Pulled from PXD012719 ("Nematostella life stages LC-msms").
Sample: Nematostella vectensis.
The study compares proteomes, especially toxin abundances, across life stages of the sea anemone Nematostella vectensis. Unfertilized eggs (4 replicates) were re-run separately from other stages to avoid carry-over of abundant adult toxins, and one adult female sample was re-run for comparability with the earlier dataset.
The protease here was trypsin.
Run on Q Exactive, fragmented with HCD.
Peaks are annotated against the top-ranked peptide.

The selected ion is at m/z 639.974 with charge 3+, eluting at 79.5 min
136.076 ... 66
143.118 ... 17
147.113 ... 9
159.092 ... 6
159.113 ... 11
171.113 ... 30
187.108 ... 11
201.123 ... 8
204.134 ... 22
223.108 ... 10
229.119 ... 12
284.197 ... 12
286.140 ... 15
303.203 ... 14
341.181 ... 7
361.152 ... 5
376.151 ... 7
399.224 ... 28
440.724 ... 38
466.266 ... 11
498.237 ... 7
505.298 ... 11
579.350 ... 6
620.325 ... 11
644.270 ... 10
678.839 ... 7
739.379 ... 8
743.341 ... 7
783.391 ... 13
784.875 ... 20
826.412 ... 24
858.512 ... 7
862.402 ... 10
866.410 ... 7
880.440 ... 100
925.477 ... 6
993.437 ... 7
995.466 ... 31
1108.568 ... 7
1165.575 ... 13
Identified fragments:
| m/z | ion |
|---|---|
| 136.076 | Y immonium |
| 147.113 | y1 |
| 159.113 | a2 |
| 187.108 | b2 |
| 204.134 | y2 |
| 303.203 | y3 |
| 341.181 | PDK internal |
| 361.152 | SC[+57.0215]L internal |
| 376.151 | YPD internal |
| 466.266 | y4 |
| 579.350 | y5 |
| 644.270 | PDKGDM internal |
| 678.839 | y12++ |
| 739.379 | y6 |
| 784.875 | y14++ |
| 826.412 | y7 |
| 862.402 | b8 |
| 866.410 | y15++ |
| 925.477 | y8 |
| 993.437 | b9 |
Likeliest peptide: VSYPDKGDMVSC[+57.0215]LYVGK
Certainty: confident, 99%
PTMs: carbamidomethylation on C12
Chemical formula: C84H132N20O27S2
Share of listed intensity explained: 41%
Bonds covered: 12 of 16
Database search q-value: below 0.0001
Taxon: Nematostella vectensis
Neutral mass: 1916.900 Da
Further peaks fit a co-eluting peptide: LGLDPYDTTGVK/2 at m/z 639.83, with b2 171.113, b3 284.197, b4 399.224, y5 505.298, y6 620.325, y7 783.391, y8 880.440, y9 995.466, y11 1165.575